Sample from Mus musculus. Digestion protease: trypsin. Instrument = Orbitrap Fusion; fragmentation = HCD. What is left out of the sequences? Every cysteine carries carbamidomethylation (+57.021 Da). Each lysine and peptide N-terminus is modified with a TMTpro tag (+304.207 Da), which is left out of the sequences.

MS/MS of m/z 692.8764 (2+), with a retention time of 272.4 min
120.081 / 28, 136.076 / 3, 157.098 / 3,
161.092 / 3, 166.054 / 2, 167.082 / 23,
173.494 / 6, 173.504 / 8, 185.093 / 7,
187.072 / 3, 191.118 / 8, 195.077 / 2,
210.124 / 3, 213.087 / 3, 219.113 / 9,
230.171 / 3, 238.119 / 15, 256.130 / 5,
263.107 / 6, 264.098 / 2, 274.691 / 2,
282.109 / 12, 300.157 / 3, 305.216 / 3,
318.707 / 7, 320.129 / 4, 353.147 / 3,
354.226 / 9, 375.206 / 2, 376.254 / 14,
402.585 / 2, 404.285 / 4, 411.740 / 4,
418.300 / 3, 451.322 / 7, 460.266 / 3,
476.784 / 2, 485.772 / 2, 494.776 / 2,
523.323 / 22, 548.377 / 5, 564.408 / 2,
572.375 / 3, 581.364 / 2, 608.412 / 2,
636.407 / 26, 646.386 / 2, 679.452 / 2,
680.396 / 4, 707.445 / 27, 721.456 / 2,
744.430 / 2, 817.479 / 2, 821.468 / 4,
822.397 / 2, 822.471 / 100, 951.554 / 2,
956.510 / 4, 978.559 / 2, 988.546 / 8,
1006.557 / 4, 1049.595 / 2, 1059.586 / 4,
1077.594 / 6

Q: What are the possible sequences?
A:
#1 AFLADPSAFAA, secure

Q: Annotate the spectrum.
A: 161.092 (y2); 376.254 (b1); 523.323 (b2); 636.407 (b3); 707.445 (b4); 822.471 (b5); 1006.557 (b7); 1077.594 (b8); 988.546 (b7-H2O); 1059.586 (b8-H2O); 608.412 (a3); 679.452 (a4); 978.559 (a7); 1049.595 (a8); 157.098 (internal PS-CO); 167.082 (internal PS-H2O); 185.093 (internal PS); 187.072 (internal AD); 191.118 (internal AF-CO); 213.087 (internal DP); 219.113 (internal AF); 238.119 (internal PSA-H2O); 256.130 (internal PSA); 300.157 (internal LAD); 120.081 (imm(F)); 305.216 (intact tag)

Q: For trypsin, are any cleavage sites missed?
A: None were missed.